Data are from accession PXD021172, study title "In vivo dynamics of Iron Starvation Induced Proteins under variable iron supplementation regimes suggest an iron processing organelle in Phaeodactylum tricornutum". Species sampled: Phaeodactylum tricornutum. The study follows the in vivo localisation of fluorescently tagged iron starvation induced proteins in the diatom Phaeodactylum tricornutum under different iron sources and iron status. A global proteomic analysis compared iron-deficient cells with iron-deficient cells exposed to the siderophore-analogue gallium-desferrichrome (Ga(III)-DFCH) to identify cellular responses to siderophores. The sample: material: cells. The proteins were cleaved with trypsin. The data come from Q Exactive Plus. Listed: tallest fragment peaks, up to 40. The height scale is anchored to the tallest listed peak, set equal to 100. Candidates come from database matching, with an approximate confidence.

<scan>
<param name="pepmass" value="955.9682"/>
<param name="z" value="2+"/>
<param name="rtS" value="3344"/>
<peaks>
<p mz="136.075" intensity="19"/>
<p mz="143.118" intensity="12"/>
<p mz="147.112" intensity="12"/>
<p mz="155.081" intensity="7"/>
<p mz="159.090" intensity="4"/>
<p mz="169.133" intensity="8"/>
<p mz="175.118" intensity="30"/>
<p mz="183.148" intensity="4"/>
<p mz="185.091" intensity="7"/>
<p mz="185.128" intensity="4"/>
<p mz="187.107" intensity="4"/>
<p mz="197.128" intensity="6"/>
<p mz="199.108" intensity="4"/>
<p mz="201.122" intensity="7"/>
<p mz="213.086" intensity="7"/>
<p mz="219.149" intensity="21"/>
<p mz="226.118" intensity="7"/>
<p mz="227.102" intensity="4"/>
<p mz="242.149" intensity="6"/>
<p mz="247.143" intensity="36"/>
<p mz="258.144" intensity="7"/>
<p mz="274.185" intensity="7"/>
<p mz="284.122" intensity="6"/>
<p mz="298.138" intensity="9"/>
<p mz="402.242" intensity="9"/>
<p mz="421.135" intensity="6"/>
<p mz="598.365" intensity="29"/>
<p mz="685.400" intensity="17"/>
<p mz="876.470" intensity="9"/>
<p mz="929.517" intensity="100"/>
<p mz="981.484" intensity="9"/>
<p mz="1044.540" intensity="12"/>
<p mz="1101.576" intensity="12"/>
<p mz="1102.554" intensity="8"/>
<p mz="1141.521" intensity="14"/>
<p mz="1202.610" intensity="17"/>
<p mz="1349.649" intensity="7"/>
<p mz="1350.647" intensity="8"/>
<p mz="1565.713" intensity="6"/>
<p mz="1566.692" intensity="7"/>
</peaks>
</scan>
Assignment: VFVSEM[Oxidation]TGDPFSPVQVR 99%
Elemental formula: C85H131N21O27S
Monoisotopic mass: 1909.9244 Da
Mass error: -1.3 ppm
Bonds covered: 12 of 16
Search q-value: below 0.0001
From protein: tRNA-binding domain-containing protein (PTTT1_LOCUS54512, A0A8J9X9H1)
Protein positions: 100-116
Measured neutral mass: 1909.922 Da
Residues whose order the peaks leave open: V1-F2, S4-E5, P10-F11, P13-V14
Peaks accounted for: 929.517 y8, 247.143 b2, 175.118 y1, 598.365 y5, 219.149 a2, 685.400 y6, 1202.610 y11, 1101.576 y10, 1044.540 y9, 402.242 y3, 169.133 internal PV-CO, 1350.647 y12 iso1, 213.086 internal DP, 274.185 y2, 1349.649 y12, 185.091 internal SP, 421.135 internal M[Oxidation]TGD, 197.128 internal PV, 1565.713 y14, 187.107 internal VS